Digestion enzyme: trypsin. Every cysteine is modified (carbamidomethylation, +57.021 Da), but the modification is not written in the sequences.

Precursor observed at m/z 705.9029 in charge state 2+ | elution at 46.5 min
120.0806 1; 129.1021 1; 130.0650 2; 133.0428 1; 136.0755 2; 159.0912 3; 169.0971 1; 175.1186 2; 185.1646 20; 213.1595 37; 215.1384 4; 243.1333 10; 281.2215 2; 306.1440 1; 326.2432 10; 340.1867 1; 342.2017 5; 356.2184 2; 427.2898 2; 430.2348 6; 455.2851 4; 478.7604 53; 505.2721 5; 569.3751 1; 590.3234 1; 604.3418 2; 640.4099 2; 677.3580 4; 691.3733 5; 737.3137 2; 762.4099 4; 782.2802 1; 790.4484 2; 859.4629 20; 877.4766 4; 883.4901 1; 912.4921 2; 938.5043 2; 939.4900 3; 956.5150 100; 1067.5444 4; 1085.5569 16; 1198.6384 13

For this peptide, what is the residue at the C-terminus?
Arginine, R.

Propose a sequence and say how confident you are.
IVIEPPASVGTTAR [almost certain]

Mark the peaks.
- 956.5150: y10
- 478.7604: y10 2+
- 213.1595: b2
- 859.4629: y9
- 185.1646: a2
- 1085.5569: y11
- 1198.6384: y12
- 243.1333: int. IE
- 326.2432: b3
- 430.2348: y9 2+
- 342.2017: int. VIE
- 505.2721: y5
- 691.3733: y7
- 455.2851: b4
- 1067.5444: y11-H2O
- 762.4099: y8
- 215.1384: int. IE-CO
- 939.4900: y10-NH3
- 938.5043: y10-H2O
- 604.3418: y6
- 427.2898: a4
- 175.1186: y1
- 169.0971: int. PA
- 340.1867: int. IEP

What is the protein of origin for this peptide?
Uncharacterized protein (SMACR_04591, A0A8S9A4V3), residues 14 to 27.

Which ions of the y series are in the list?
y1, y5, y6, y7, y8, y9, y10, y11 and y12.

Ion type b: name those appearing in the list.
b2, b3 and b4.

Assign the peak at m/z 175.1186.
m/z: 175.1186 | Ion: y1 | Description: the last residue (R), charge 1+